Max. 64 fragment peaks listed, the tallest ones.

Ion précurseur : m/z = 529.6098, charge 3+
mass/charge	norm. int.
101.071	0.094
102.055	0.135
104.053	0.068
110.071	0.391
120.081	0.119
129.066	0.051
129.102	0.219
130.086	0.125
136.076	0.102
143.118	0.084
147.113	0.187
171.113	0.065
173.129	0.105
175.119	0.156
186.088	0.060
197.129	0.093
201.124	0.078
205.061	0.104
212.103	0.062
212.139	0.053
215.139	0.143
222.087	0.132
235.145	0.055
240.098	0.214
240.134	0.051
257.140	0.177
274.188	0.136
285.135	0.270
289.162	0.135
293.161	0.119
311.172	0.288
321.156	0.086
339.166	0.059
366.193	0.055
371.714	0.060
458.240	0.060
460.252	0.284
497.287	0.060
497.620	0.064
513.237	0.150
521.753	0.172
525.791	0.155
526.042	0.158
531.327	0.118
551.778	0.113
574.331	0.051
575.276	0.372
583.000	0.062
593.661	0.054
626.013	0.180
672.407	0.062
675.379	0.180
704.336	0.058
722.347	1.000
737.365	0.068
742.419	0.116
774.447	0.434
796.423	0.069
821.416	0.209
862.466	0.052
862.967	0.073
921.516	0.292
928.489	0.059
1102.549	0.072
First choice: LSGNISGTDPLKDNR - highly likely
Modified residues: none | Calculated mass: 1585.8060 Da | Precursor mass error: +1.0 ppm | Explained intensity: 10% | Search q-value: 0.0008 | Precursor neutral mass: 1585.808 Da
What each peak is:
- a2, 173.129
- y1, 175.119
- b2, 201.124
- b3-H2O, 240.134
- y2, 289.162
- y6 2+, 371.714
- y10 2+, 551.778
- y14 2+, 737.365
- y6, 742.419
- y10, 1102.549

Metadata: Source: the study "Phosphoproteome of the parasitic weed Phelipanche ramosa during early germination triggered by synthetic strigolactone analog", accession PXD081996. Experimental condition: organism: Phelipanche ramosa; material: seeds. Proteins were cut into peptides with trypsin. Instrument = Orbitrap Exploris 240; fragmentation = HCD.